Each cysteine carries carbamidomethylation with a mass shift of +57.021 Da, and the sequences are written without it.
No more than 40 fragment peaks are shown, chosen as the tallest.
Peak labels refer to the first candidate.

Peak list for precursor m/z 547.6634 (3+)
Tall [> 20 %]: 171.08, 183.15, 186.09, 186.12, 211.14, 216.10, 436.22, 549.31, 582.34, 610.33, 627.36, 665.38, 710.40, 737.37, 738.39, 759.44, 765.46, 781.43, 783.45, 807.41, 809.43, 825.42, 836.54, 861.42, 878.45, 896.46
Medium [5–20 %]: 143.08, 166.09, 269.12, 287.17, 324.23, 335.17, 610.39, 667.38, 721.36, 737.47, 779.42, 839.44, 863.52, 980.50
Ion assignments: y3 = 335.17 | y4 = 436.22 | y5 = 549.31 | y7 = 759.44 | b6-NH3 = 667.38 | b7-H2O = 765.46 | b14-H2O^2 = 737.47 | int(TGK) = 287.17 | int(PII) = 324.23 | int(PIITGK) = 610.39
Possible peptides:
1. QAKIKDVVPIITGKM, probability 0.90
PTMs: none
Chemical formula: C74H133N19O20S
Mass error: -0.7 ppm
Share of listed intensity explained: 25%
From protein: Transmembrane protein (CELE_F13D12.5, Q19393)
Peptide ends: one end was not made by the enzyme
Order not fixed by the main ion series: Q1-V8, P9-I10, G13-M15

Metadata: The analysed material came from Caenorhabditis elegans. Experimental condition: strain: syp-4::ha(ie29); gfp::cosa-1(meIs8); genotype: HA-tagged SYP-4, GFP-tagged COSA-1; material: meiotic nuclei from germline; time: young adult (48 hours after L1); medium: peptone-enriched nematode growth medium with E. coli OP50; treatment: bait: anti-HA antibody (SYP-4::HA); extract: anti-HA immunoprecipitation, in-gel digestion. The enzyme used for digestion was chymotrypsin.